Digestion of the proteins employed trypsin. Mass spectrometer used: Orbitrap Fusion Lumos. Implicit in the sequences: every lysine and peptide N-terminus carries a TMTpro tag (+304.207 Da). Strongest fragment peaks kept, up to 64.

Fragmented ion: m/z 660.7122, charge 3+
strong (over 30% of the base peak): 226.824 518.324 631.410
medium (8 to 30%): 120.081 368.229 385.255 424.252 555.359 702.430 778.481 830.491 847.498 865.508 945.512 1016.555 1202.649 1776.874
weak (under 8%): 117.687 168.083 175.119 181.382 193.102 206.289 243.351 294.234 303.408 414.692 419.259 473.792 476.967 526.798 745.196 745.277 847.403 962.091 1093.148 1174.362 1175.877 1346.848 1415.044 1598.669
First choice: GGVIFSVADQFGIPIR
Estimated confidence: 99%
Close rivals: none in contention
PTMs: only the fixed ones; Elemental formula: C86[13C]7H147N21[15N]2O24; Backbone bonds with an ion: 12 of 15; Order not fixed by the main ion series: G1-G2, G12-I13, P14-I15
Peak identities:
y1	175.119
y3	385.255
y5	555.359
y6	702.430
y7	830.491
y8	945.512
y9	1016.555
y11	1202.649
b2	419.259
b3	518.324
b4	631.410
b5	778.481
b6	865.508
y3-17	368.229
b6-18	847.498
Imm-F	120.081